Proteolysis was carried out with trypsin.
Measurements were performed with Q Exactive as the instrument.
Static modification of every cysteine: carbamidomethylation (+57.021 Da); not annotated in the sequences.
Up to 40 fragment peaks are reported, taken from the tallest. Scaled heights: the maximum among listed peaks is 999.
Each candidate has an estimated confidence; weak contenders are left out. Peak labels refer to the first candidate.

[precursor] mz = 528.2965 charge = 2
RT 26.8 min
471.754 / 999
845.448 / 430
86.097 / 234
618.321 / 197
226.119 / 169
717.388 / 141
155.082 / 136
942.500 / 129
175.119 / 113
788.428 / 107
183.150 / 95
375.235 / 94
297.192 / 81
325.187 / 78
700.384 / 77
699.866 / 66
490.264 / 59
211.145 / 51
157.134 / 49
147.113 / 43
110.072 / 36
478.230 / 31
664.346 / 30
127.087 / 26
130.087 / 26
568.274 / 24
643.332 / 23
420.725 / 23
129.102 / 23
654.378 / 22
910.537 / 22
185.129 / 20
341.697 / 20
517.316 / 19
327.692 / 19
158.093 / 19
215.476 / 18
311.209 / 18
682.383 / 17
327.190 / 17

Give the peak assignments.
175.12 is y1+; 375.24 is y3+; 490.26 is y4+; 618.32 is y5+; 717.39 is y6+; 788.43 is y7+; 845.45 is y8+; 942.50 is y9+; 471.75 is y9++; 211.15 is b2+; 158.09 is y1-NH3+; 183.15 is a2+; 127.09 is internal-PG-CO; 155.08 is internal-PG; 226.12 is internal-PGA; 325.19 is internal-PGAV; 568.27 is internal-PGAVQD; 86.10 is Imm-L/I

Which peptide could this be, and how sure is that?
#1 IPGAVQDTVR (confidence 99%)

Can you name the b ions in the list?
b2.

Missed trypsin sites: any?
None.

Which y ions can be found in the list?
y1, y3, y4, y5, y6, y7, y8 and y9.